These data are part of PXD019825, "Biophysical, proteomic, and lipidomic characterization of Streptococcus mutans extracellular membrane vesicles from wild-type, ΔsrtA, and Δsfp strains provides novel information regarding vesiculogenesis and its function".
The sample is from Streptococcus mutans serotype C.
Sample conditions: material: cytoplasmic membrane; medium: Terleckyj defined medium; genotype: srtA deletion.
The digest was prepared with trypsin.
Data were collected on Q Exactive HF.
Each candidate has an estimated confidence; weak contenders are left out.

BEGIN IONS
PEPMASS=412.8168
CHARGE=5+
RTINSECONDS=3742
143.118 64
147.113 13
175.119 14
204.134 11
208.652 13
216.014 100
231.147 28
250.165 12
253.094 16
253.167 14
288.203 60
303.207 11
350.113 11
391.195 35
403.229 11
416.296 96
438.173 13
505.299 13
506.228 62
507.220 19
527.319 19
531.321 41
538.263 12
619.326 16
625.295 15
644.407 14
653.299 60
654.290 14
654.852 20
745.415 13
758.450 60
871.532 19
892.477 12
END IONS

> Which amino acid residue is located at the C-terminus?
That is lysine (K).

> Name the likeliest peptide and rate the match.
#1 KFDDFVANDHINLDLRK, probability 99%

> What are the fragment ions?
147.11 y1+; 416.30 y3+; 208.65 y3++; 531.32 y4+; 644.41 y5+; 758.45 y6+; 871.53 y7+; 619.33 y10++; 654.85 y11++; 391.20 b3+; 506.23 b4+; 653.30 b5+; 625.30 a5+; 253.09 int(DH); 438.17 int(ANDH)

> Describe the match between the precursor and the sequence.
The calculated value is m/z 412.8170, and the resulting error is -0.5 ppm.